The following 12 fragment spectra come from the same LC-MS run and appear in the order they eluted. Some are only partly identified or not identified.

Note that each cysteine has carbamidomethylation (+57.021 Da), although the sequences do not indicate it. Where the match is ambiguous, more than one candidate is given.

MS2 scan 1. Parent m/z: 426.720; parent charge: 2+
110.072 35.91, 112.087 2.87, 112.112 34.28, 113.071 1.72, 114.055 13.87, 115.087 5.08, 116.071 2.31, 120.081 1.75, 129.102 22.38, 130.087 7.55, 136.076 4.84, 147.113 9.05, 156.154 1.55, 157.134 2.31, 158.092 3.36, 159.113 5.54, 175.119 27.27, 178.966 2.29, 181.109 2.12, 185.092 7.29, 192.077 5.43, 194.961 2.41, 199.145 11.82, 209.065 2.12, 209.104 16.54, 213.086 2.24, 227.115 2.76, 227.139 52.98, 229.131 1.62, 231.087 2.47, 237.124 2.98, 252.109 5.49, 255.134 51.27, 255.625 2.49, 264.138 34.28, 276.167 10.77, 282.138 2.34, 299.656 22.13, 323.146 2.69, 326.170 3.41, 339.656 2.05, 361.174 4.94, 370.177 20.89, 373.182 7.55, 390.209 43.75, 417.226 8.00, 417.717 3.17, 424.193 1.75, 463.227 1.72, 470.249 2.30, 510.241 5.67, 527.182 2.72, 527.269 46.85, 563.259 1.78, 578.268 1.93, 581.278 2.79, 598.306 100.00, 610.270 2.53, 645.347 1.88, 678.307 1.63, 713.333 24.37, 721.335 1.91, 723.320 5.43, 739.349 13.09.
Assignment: [+26.0157]-IDAHNTR 25%; alternatively something else 75%
Matched peaks:
- 110.07: immonium H
- 112.09: immonium R-NH3
- 112.11: a1+
- 158.09: y1-NH3+
- 175.12: y1+
- 181.11: internal AH-CO
- 209.10: internal AH
- 227.14: a2+
- 237.12: b2-H2O+
- 252.11: internal HN
- 255.13: b2+
- 255.63: y4-NH3++
- 264.14: y4++
- 276.17: y2+
- 299.66: y5++
- 323.15: internal AHN
- 326.17: b3+
- 373.18: y3-NH3+
- 390.21: y3+
- 417.72: p-H2O++
- 424.19: internal AHNT
- 463.23: b4+
- 510.24: y4-NH3+
- 527.27: y4+
- 581.28: y5-NH3+
- 598.31: y5+
- 713.33: y6+

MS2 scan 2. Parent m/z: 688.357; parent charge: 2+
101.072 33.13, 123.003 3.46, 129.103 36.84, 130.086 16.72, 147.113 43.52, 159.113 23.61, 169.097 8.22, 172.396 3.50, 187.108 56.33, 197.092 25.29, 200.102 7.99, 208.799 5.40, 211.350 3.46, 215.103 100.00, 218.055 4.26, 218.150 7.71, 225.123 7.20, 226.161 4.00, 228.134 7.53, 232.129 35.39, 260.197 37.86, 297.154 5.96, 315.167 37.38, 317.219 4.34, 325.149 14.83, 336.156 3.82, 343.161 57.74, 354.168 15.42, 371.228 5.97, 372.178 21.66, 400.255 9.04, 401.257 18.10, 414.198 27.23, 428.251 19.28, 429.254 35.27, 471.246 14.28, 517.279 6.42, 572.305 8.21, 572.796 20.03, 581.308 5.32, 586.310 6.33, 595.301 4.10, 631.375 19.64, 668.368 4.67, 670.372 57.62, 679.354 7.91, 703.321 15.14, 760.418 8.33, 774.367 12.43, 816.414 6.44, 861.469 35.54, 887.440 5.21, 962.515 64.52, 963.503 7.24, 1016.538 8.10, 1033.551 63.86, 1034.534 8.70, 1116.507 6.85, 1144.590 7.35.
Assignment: [+27.9949]-SVQATTENKELK 50%; alternatively S[+27.9949]VQATTENKELK 35%
Matched peaks under the best match:
- 101.07: immonium Q
- 129.10: y1-H2O+
- 130.09: y1-NH3+
- 147.11: y1+
- 187.11: a2+
- 197.09: b2-H2O+
- 200.10: internal QA
- 215.10: b2+
- 228.13: internal VQ
- 260.20: y2+
- 315.17: a3+
- 325.15: b3-H2O+
- 343.16: b3+
- 371.23: y3-H2O+
- 414.20: b4+
- 517.28: y9++
- 572.31: y10-H2O++
- 572.80: y10-NH3++
- 581.31: y10++
- 631.38: y5+
- 679.35: p-H2O++
- 760.42: y6+
- 861.47: y7+
- 962.52: y8+
- 1033.55: y9+
- 1116.51: b10+
- 1144.59: y10-NH3+

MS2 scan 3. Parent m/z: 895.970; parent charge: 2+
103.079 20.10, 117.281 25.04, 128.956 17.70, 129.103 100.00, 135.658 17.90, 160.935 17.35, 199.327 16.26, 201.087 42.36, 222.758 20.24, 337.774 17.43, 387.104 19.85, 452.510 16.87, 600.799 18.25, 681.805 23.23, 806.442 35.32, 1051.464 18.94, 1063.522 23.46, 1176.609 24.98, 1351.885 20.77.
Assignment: AELGKDLQEPEFSAKK isolated at M+1 90%
Matched peaks:
- 129.10: y1-H2O+
- 201.09: b2+
- 806.44: y7+
- 1063.52: y9+
- 1176.61: y10+

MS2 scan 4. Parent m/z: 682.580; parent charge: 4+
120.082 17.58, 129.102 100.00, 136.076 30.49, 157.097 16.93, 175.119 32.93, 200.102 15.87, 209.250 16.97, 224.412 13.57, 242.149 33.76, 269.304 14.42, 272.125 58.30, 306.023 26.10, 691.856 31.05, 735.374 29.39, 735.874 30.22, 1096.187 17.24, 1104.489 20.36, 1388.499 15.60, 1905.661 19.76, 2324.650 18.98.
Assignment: QALLGDSGSQN[+0.9840]WSTGTTDKYGRLDR 30%; alternatively QALLGDSGSQNWSTGTTDKYGRLDR isolated at M+1 20%; alternatively QALLGDSGSQ[+0.9840]NWSTGTTDKYGRLDR 10%; alternatively something else 40%
Matched peaks under the best match:
- 136.08: immonium Y
- 175.12: y1+
- 200.10: b2+
- 691.86: y12++
- 735.37: y13++
- 735.87: y13++ isotope

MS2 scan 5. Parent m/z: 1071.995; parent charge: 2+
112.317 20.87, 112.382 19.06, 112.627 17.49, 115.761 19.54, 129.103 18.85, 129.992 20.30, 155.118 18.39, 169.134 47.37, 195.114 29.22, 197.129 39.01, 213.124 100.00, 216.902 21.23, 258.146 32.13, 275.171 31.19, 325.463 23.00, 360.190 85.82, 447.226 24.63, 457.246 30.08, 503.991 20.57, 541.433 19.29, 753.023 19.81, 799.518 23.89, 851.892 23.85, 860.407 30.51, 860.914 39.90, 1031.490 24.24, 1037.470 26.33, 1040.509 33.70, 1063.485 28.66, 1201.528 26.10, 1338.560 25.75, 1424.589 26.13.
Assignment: [+42.0106]-LGFPVYSHVDYSNEAM[+15.9949]QK 35%; alternatively something else 65%
Matched peaks:
- 129.10: y1-H2O+
- 195.11: b2-H2O+
- 213.12: b2+
- 258.15: y2-NH3+
- 275.17: y2+
- 360.19: b3+
- 447.23: internal PVYS
- 457.25: b4+
- 1063.49: p-NH3++
- 1424.59: y12+

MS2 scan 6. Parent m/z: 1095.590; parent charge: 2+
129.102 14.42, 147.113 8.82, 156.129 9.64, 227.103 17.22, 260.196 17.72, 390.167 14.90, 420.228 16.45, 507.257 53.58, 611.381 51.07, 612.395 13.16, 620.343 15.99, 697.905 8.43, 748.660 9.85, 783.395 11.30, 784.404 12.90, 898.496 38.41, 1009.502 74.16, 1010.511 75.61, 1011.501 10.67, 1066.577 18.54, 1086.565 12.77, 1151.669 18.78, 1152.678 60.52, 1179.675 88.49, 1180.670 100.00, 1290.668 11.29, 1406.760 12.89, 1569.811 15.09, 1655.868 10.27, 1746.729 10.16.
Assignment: RILIDTGEPAIPEYISCLK isolated at M+2 99%
Matched peaks:
- 129.10: y1-H2O+
- 147.11: y1+
- 227.10: internal EP
- 260.20: y2+
- 390.17: internal PEY
- 420.23: y3+
- 507.26: y4+
- 611.38: b5+
- 620.34: y5+
- 783.40: y6+
- 784.40: y6+ isotope
- 898.50: b8+
- 1009.50: y8+
- 1010.51: y8+ isotope
- 1066.58: b10+
- 1151.67: a11+
- 1152.68: a11+ isotope
- 1179.68: b11+
- 1180.67: b11+ isotope
- 1290.67: y11+

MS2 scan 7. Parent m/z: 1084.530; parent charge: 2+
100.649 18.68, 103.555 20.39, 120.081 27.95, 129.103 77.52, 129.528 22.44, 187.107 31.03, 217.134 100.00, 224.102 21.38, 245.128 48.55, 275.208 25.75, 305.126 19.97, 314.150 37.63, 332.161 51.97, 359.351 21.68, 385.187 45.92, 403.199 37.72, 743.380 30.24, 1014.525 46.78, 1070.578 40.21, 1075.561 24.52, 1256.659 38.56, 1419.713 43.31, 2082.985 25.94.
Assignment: DVPFSAMYWYNYEILKK isolated at M+1 90%
Matched peaks:
- 120.08: immonium F
- 129.10: y1-H2O+
- 187.11: a2+
- 275.21: y2+
- 314.15: internal PFS-H2O
- 332.16: internal PFS
- 403.20: internal PFSA
- 1070.58: y8+
- 1256.66: y9+
- 1419.71: y10+

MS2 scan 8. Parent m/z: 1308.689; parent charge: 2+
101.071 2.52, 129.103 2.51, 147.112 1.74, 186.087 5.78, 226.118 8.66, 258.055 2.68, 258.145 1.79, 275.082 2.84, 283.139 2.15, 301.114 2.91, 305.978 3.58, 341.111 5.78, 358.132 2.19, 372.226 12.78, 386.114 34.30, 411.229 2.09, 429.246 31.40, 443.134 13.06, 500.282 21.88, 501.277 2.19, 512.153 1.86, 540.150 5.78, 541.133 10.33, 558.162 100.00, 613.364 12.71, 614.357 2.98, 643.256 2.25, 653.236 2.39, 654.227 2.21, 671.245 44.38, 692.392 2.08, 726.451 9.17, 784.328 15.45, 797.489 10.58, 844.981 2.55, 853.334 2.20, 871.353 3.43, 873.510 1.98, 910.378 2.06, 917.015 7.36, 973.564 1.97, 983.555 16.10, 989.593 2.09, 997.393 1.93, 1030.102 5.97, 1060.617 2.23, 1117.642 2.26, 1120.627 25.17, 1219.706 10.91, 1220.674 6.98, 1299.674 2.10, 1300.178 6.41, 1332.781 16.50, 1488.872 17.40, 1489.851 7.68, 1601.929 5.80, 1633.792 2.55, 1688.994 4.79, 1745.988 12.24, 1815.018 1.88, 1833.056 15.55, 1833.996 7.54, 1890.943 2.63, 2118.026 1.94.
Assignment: CGGQ[-17.0265]GDLLSGSLGVLVHWALLAGPQK 75%; alternatively something else 25%
Matched peaks:
- 101.07: immonium Q
- 129.10: y1-H2O+
- 147.11: y1+
- 226.12: internal PQ
- 258.15: y2-NH3+
- 275.08: b3+
- 283.14: internal GPQ
- 341.11: internal GQ[-17.0265]GD
- 372.23: y3+
- 386.11: b4+
- 429.25: y4+
- 443.13: b5+
- 500.28: y5+
- 540.15: b6-H2O+
- 541.13: b6-NH3+
- 558.16: b6+
- 613.36: y6+
- 653.24: b7-H2O+
- 654.23: b7-NH3+
- 671.25: b7+
- 726.45: y7+
- 784.33: b8+
- 797.49: y8+
- 844.98: y16++
- 871.35: b9+
- 873.51: y17++
- 910.38: b10-H2O+
- 917.02: y18++
- 973.56: y19++
- 983.56: y9+
- 997.39: b11-H2O+
- 1030.10: y20++
- 1120.63: y10+
- 1219.71: y11+
- 1299.67: p-H2O++
- 1300.18: p-NH3++
- 1332.78: y12+
- 1488.87: y14+
- 1601.93: y15+
- 1633.79: b17+
- 1688.99: y16+
- 1745.99: y17+
- 1815.02: y18-H2O+
- 1833.06: y18+
- 1890.94: b19+

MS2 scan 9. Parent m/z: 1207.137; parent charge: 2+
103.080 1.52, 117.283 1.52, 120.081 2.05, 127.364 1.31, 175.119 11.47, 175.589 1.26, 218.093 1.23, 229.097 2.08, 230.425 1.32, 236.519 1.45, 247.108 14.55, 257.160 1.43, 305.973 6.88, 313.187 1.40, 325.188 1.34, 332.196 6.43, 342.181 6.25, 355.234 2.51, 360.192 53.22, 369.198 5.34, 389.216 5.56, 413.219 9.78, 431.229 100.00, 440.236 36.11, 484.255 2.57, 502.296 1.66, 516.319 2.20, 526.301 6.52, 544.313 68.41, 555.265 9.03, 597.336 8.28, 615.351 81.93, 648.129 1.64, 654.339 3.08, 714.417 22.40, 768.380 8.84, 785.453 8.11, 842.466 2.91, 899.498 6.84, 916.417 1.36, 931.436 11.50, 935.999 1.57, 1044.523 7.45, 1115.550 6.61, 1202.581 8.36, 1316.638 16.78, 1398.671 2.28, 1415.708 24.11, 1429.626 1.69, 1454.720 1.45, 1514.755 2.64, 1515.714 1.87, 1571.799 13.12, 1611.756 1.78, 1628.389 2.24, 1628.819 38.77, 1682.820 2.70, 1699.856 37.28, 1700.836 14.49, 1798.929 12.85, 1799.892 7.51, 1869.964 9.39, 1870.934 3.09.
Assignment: [+42.0106]-FGLALAVAGGVVNSALYNVDAGHR 90%
Matched peaks:
- 120.08: immonium F
- 175.12: y1+
- 229.10: b2-H2O+
- 247.11: b2+
- 313.19: internal VVN
- 332.20: a3+
- 342.18: b3-H2O+
- 355.23: internal GLAL
- 360.19: b3+
- 369.20: y3+
- 413.22: b4-H2O+
- 431.23: b4+
- 440.24: y4+
- 516.32: a5+
- 526.30: b5-H2O+
- 544.31: b5+
- 555.27: y5+
- 597.34: b6-H2O+
- 615.35: b6+
- 654.34: y6+
- 714.42: b7+
- 768.38: y7+
- 785.45: b8+
- 842.47: b9+
- 899.50: b10+
- 931.44: y8+
- 1044.52: y9+
- 1115.55: y10+
- 1202.58: y11+
- 1316.64: y12+
- 1398.67: y13-NH3+
- 1415.71: y13+
- 1514.76: y14+
- 1571.80: y15+
- 1628.82: y16+
- 1682.82: y17-NH3+
- 1699.86: y17+
- 1798.93: y18+
- 1869.96: y19+

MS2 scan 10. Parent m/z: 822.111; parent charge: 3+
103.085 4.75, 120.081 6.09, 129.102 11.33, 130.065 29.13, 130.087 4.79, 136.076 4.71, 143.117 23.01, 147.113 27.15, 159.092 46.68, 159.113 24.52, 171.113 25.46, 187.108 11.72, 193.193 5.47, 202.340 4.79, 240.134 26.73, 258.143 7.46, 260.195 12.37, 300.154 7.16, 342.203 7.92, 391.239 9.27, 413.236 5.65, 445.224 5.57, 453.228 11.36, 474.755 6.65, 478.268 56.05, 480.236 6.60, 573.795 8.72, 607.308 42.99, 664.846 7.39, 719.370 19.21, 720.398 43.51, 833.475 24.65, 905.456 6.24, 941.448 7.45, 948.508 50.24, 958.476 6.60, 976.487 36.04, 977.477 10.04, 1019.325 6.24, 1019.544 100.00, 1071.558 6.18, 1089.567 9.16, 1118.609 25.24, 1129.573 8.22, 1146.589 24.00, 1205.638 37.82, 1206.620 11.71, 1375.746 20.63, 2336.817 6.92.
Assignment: [+42.0106]-LKGYTNWAIGLSVADLIESMLK 75%; alternatively something else 25%
Matched peaks:
- 129.10: y1-H2O+
- 130.09: y1-NH3+
- 136.08: immonium Y
- 147.11: y1+
- 159.09: immonium W
- 159.11: internal SV-CO
- 171.11: b3++
- 187.11: internal SV
- 240.13: internal GLS-H2O
- 258.14: internal GLS
- 260.20: y2+
- 300.15: internal ADL
- 342.20: internal DLI
- 391.24: y3+
- 413.24: internal ADLI
- 453.23: b7++
- 474.76: y8++
- 478.27: y4+
- 480.24: b8-NH3++
- 573.80: b10++
- 607.31: y5+
- 664.85: b12-H2O++
- 719.37: b6+
- 720.40: y6+
- 833.48: y7+
- 905.46: b7+
- 948.51: y8+
- 958.48: b8-H2O+
- 976.49: b8+
- 1019.54: y9+
- 1071.56: b9-H2O+
- 1089.57: b9+
- 1118.61: y10+
- 1129.57: b10-NH3+
- 1146.59: b10+
- 1205.64: y11+
- 1375.75: y13+

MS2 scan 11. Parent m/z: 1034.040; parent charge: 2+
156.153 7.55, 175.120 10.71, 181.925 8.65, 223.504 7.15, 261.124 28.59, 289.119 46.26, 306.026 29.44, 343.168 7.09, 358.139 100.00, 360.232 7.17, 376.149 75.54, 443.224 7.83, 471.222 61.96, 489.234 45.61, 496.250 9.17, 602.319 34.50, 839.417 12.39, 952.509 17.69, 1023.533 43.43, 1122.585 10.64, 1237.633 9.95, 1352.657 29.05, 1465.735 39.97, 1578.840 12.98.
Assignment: [+26.0157]-DFSLILDDVAITELSFSR 85%; alternatively something else 15%
Matched peaks:
- 175.12: y1+
- 261.12: a2+
- 289.12: b2+
- 358.14: b3-H2O+
- 376.15: b3+
- 471.22: b4-H2O+
- 489.23: b4+
- 496.25: y4+
- 602.32: b5+
- 839.42: y7+
- 952.51: y8+
- 1023.53: y9+
- 1237.63: y11+
- 1352.66: y12+
- 1465.74: y13+
- 1578.84: y14+

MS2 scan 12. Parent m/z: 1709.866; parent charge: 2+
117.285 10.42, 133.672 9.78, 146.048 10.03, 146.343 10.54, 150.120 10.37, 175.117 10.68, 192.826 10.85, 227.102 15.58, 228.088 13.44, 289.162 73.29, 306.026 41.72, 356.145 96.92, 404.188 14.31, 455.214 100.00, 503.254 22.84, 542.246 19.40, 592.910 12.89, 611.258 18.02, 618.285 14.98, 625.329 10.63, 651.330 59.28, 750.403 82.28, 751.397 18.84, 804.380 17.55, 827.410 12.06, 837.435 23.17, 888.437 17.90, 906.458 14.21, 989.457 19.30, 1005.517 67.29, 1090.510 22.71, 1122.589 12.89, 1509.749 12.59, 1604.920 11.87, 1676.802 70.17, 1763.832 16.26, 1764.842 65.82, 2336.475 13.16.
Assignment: [+26.0157]-IGVPEEVSSVVCFLLSPAASFITGQSVDVDGGR 40%; alternatively something else 60%
Matched peaks:
- 175.12: y1+
- 227.10: internal PE
- 289.16: y3+
- 356.15: internal PEE
- 404.19: y4+
- 455.21: internal VPEE
- 503.25: y5+
- 542.25: internal PEEVS
- 618.29: y6+
- 651.33: b6+
- 750.40: b7+
- 804.38: y8+
- 837.44: b8+
- 906.46: b9-H2O+
- 989.46: y10+
- 1005.52: b10-H2O+
- 1090.51: y11+
- 1122.59: b11+
- 1676.80: y17+
- 1763.83: y18+

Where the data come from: Sample origin: Homo sapiens. Sample conditions: run type: fraction series; material: kidney cortex biopsy, pooled; fraction: gel slice 17. Protein cleavage by trypsin. The instrument used was Q Exactive HF.